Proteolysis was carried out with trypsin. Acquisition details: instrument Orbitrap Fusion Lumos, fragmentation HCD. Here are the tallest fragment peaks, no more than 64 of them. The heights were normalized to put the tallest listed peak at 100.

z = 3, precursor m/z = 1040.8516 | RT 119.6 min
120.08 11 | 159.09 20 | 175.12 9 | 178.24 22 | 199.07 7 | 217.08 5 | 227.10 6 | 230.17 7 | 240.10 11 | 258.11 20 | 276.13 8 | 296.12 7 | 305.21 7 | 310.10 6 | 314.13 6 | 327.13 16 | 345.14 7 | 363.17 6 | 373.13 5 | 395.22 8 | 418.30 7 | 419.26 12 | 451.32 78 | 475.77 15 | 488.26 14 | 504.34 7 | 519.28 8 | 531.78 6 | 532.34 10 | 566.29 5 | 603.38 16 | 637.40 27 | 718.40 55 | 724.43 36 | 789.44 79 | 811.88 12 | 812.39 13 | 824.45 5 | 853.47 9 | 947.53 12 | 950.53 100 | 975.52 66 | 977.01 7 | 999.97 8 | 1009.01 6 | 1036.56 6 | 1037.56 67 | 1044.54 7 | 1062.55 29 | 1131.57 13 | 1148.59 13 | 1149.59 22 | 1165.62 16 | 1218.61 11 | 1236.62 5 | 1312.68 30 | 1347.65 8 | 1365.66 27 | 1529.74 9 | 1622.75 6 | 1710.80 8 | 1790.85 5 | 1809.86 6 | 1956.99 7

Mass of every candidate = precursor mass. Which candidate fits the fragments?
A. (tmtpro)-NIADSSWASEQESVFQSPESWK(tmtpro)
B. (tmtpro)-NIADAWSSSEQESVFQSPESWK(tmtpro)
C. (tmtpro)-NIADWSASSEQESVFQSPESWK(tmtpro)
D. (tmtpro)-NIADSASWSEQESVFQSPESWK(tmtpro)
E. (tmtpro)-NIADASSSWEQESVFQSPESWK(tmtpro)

Answer: B
The b and y ions that match come to 18 for A, 21 for B, 19 for C, 18 for D and 18 for E.

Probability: 99%
Identified fragments: 120.08 (immonium F) | 159.09 (immonium W) | 199.07 (int. SE-H2O) | 217.08 (int. SE) | 227.10 (int. PE) | 240.10 (int. EQ-H2O) | 258.11 (int. EQ) | 276.13 (int. FQ) | 296.12 (int. SPE-H2O) | 305.21 (intact tag) | 314.13 (int. SPE) | 327.13 (int. SEQ-H2O) | 345.14 (int. SEQ) | 363.17 (int. FQS) | 419.26 (b1) | 451.32 (y1) | 475.77 (y5++) | 504.34 (a2) | 519.28 (y6++) | 532.34 (b2) | 603.38 (b3) | 637.40 (y2) | 718.40 (b4) | 724.43 (y3) | 789.44 (b5) | 853.47 (y4) | 947.53 (a6) | 950.53 (y5) | 975.52 (b6) | 1037.56 (y6) | 1044.54 (b7-H2O) | 1062.55 (b7) | 1131.57 (b8-H2O) | 1148.59 (y7-NH3) | 1149.59 (b8) | 1165.62 (y7) | 1218.61 (b9-H2O) | 1236.62 (b9) | 1312.68 (y8) | 1347.65 (b10-H2O) | 1365.66 (b10) | 1622.75 (b12) | 1790.85 (b14-H2O)